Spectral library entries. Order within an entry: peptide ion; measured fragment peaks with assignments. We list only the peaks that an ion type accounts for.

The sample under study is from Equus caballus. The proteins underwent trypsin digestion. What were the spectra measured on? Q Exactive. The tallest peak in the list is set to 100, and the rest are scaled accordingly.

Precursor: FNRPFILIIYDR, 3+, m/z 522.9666
> 112.087 → 16.7 = imm(R-NH3)
> 120.081 → 77.9 = imm(F)
> 136.076 → 31.2 = imm(Y)
> 158.093 → 14.5 = y1-NH3
> 175.120 → 100.0 = y1
> 273.120 → 17.1 = y2-NH3
> 290.146 → 14.9 = y2
> 418.221 → 19.3 = b3
> 453.211 → 49.0 = y3
> 566.296 → 79.8 = y4
> 634.348 → 29.5 = a5
> 662.341 → 34.4 = b5
> 679.379 → 48.0 = y5
> 747.431 → 55.2 = a6
> 775.429 → 47.7 = b6
> 792.461 → 22.5 = y6
> 860.514 → 23.9 = a7
> 888.512 → 31.8 = b7
Certainty: 0.99

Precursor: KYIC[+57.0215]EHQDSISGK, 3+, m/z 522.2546
> 101.072 → 8.2 = imm(Q)
> 102.056 → 8.2 = imm(E)
> 110.072 → 38.6 = imm(H)
> 129.103 → 100.0 = y1-H2O
> 130.087 → 21.4 = y1-NH3
> 133.043 → 8.2 = imm(C(cam))
> 136.076 → 29.9 = imm(Y)
> 147.113 → 21.1 = y1
> 186.124 → 10.1 = y2-H2O
> 187.108 → 6.4 = y2-NH3
> 204.135 → 23.8 = y2
> 275.140 → 3.0 = b2-NH3
> 291.167 → 26.2 = y3
> 427.141 → 5.0 = internal C[+57.0215]EH
> 491.283 → 5.2 = y5
> 572.249 → 6.4 = b9-H2O^2
> 580.756 → 10.1 = y10^2
> 637.800 → 5.2 = b10^2
> 734.369 → 5.7 = y7
> 871.433 → 5.4 = y8
> 1160.500 → 5.6 = y10
Certainty: 0.99

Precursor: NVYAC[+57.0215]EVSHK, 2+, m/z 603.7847
> 110.072 → 16.0 = imm(H)
> 129.103 → 8.4 = y1-H2O
> 133.043 → 5.9 = imm(C(cam))
> 136.076 → 37.4 = imm(Y)
> 186.124 → 100.0 = a2
> 207.113 → 5.6 = internal YA-CO
> 214.119 → 19.3 = b2
> 225.099 → 14.0 = internal SH
> 232.075 → 2.8 = internal AC[+57.0215]
> 235.108 → 5.2 = internal YA
> 284.173 → 13.9 = y2
> 290.081 → 2.9 = internal C[+57.0215]E
> 371.204 → 18.4 = y3
> 377.183 → 4.8 = b3
> 470.272 → 6.4 = y4
> 599.314 → 5.1 = y5
> 759.347 → 6.9 = y6
> 830.385 → 14.7 = y7
> 993.448 → 19.5 = y8
Certainty: 0.99